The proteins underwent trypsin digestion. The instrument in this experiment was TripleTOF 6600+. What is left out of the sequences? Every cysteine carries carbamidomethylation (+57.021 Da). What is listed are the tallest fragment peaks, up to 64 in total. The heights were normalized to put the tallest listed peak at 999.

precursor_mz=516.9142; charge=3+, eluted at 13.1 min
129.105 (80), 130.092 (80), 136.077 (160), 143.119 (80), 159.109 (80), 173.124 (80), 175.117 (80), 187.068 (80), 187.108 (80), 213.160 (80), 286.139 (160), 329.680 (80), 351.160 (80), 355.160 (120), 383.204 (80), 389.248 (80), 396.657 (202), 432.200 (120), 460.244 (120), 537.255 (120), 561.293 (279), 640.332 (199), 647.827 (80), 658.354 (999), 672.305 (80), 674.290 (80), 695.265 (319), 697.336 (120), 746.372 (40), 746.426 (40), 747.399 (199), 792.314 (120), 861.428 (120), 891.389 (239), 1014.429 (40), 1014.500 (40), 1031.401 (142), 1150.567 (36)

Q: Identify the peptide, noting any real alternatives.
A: YFHSCPVPSAVER
Probability correct: 99%

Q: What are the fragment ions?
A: Y immonium at 136.077; y1 at 175.117; y6^2+ at 329.680; b6^2+ at 396.657; y5 at 561.293; y6-H2O at 640.332; y6 at 658.354; b5 at 695.265; b6 at 792.314; b7 at 891.389; y9 at 1014.500

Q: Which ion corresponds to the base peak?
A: m/z 658.354 = y6; the last 6 residues (PSAVER), charge 1+.

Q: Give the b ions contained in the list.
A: b5, b6 and b7.